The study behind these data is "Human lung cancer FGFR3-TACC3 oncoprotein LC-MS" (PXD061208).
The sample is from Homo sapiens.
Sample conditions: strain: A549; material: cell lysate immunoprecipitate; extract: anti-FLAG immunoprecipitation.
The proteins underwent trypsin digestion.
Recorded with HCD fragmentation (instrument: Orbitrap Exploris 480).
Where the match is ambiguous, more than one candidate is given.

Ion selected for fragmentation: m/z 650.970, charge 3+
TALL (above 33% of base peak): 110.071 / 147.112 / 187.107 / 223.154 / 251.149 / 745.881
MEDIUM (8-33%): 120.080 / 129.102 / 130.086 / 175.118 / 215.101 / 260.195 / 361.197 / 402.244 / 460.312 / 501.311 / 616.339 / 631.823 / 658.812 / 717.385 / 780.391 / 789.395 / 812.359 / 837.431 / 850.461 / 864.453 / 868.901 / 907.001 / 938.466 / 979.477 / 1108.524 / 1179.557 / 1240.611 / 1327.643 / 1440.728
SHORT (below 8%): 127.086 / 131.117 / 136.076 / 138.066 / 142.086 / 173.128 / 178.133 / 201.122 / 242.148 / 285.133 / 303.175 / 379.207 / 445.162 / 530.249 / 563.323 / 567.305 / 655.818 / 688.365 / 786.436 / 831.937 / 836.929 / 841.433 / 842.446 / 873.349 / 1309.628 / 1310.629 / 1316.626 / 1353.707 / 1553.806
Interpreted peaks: Imm-H (110.07), Imm-F (120.08), y(1)+ (175.12), a(2)+ (187.11), b(2)+ (215.10), y(2)+ (303.18), y(3)+ (402.24), internal C[Carbamidomethyl]FH (445.16), y(4)+ (501.31), y(5)+ (616.34), y(11)++ (658.81), y(6)+ (717.39), y(13)++ (812.36), y(7)+ (864.45), y(14)++ (868.90), y(8)+ (979.48), y(9)+ (1108.52), y(10)+ (1179.56), y(11)+ (1316.63)
Leading candidate: DVIC[Carbamidomethyl]FHAEDFTDVVQR
ID confidence: confident, 99%
Competing matches: none found
Modifications: carbamidomethylation on C4 | Elemental formula: C85H127N23O28S | Monoisotopic mass: 1949.8942 Da | Bonds covered: 13 of 15 | Protein match: Lysine-specific demethylase 9 (RSBN1, Q5VWQ0) | Location: 618-633 | Measured neutral mass: 1949.888 Da | Order taken from the database: D1-V2, C4-F5